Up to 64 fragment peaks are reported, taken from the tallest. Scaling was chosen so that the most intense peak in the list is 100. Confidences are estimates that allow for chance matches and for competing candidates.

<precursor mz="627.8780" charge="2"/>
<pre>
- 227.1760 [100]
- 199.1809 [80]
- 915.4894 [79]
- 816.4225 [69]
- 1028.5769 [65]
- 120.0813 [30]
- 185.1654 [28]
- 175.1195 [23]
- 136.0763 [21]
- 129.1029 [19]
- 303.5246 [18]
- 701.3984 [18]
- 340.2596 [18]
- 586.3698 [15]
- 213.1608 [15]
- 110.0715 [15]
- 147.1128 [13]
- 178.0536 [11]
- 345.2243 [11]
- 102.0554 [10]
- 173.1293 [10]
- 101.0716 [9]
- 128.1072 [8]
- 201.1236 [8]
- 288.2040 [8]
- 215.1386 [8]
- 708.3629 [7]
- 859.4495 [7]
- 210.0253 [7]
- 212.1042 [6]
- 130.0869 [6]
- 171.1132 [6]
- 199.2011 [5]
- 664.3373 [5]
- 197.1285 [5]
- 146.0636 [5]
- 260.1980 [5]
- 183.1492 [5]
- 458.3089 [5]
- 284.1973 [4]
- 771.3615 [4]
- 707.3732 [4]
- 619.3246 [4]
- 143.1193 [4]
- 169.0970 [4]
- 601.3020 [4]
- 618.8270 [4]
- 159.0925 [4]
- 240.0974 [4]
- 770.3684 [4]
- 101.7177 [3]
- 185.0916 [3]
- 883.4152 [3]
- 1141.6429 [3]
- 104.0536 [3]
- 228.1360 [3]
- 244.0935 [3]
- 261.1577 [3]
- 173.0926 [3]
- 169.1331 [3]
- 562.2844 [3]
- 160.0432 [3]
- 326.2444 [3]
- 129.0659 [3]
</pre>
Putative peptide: LLIVDDQIGIR [99%]
Modified residues: none
Elemental formula: C56H99N15O17
Theoretical neutral mass: 1253.7343 Da
Error: +5.7 ppm
Intensity explained: 65%
Bond coverage: 9 of 10
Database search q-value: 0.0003
From protein: Response regulator (KB449_28260, A0ABT6TSF4)
Position in protein: 6-16
Measured neutral mass: 1253.741 Da
Residues whose order the peaks leave open: none
Explained peaks: 227.1760: b2+, 199.1809: a2+, 915.4894: y8+, 816.4225: y7+, 1028.5769: y9+, 185.1654: int(IV-CO), 175.1195: y1+, 701.3984: y6+, 340.2596: b3+, 586.3698: y5+, 213.1608: int(IV), 345.2243: y3+, 101.0716: imm Q, 288.2040: y2+, 171.1132: int(IG), 458.3089: y4+, 284.1973: int(IGI), 143.1193: int(IG-CO), 244.0935: int(DQ), 326.2444: int(LIV)

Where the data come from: Species sampled: Cohnella sp. The sample: strain: 56 VKM B-36720; genome: JAZDQE000000000; material: culture supernatant (secretome); extract: in-gel tryptic digest. Enzyme: trypsin. Instrument and fragmentation method: Q Exactive HF, HCD.